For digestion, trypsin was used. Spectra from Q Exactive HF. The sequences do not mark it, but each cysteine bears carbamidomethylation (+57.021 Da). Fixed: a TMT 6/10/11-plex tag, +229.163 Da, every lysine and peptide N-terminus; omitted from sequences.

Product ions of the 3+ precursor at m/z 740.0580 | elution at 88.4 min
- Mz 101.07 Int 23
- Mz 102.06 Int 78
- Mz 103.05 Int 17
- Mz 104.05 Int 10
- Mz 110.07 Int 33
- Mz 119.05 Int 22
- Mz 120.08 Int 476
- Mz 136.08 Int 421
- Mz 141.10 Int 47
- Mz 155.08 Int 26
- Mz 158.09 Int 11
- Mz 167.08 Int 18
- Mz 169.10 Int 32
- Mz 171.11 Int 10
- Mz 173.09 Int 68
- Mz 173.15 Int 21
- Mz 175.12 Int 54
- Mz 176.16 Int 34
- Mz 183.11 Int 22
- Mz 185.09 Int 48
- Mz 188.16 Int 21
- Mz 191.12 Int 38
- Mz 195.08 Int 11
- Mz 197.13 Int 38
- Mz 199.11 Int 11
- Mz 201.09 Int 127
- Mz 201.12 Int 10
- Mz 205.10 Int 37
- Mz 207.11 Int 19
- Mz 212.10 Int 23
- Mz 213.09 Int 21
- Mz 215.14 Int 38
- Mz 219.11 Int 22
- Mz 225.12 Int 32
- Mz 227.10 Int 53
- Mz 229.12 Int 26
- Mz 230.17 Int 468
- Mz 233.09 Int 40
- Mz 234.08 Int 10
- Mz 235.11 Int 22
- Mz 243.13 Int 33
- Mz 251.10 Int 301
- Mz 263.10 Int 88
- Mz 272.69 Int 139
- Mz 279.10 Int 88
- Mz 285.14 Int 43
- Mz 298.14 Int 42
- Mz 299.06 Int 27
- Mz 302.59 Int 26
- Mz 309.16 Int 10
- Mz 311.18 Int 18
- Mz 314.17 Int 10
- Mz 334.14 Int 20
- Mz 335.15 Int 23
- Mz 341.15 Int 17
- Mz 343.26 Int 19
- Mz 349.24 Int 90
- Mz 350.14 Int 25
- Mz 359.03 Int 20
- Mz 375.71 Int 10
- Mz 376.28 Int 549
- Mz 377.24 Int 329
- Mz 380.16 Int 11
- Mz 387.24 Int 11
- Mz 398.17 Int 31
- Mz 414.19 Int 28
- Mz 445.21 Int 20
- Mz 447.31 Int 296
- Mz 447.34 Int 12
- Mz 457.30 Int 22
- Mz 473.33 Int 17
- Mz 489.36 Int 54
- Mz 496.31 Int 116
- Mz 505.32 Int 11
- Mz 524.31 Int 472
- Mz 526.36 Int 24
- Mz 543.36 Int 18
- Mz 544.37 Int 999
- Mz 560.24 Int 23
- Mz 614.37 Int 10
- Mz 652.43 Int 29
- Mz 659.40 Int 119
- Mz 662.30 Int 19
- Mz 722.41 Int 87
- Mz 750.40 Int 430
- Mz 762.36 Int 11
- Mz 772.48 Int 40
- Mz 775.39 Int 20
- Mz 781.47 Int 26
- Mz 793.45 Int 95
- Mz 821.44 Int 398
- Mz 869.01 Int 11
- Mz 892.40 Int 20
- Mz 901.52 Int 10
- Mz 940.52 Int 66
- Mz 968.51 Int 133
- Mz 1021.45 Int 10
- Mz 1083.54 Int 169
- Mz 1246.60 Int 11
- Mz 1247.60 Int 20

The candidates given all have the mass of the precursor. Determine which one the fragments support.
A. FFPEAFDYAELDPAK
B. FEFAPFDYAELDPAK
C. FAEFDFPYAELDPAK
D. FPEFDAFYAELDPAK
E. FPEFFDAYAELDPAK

(A)
How many b and y ions does each candidate match? 14 for A, 12 for B, 10 for C, 11 for D and 11 for E.

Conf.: 99%
Fragment matches: 102.06 is imm. E, 120.08 is imm. F, 136.08 is imm. Y, 141.10 is int. PA-CO, 169.10 is int. PA, 173.09 is int. EA-CO, 185.09 is int. DP-CO, 191.12 is int. AF-CO, 199.11 is int. PE-CO, 201.09 is int. EA, 201.12 is int. LD-CO, 207.11 is int. YA-CO, 213.09 is int. DP, 215.14 is int. EL-CO, 219.11 is int. AF, 225.12 is int. EL-H2O, 227.10 is int. PE, 229.12 is int. LD, 230.17 is whole tag, 235.11 is int. YA, 243.13 is int. EL, 251.10 is int. DY-CO, 263.10 is int. FD, 272.69 is y3++, 279.10 is int. DY, 298.14 is int. PEA, 314.17 is int. AEL, 334.14 is int. AFD, 349.24 is a1+, 350.14 is int. DYA, 376.28 is y1+, 377.24 is b1+, 445.21 is int. FPEA, 447.31 is y2+, 496.31 is a2+, 524.31 is b2+, 526.36 is y3-H2O+, 544.37 is y3+, 560.24 is int. PEAFD, 659.40 is y4+, 722.41 is a4+, 750.40 is b4+, 772.48 is y5+, 793.45 is a5+, 821.44 is b5+, 901.52 is y6+, 940.52 is a6+, 968.51 is b6+, 1083.54 is b7+, 1246.60 is b8+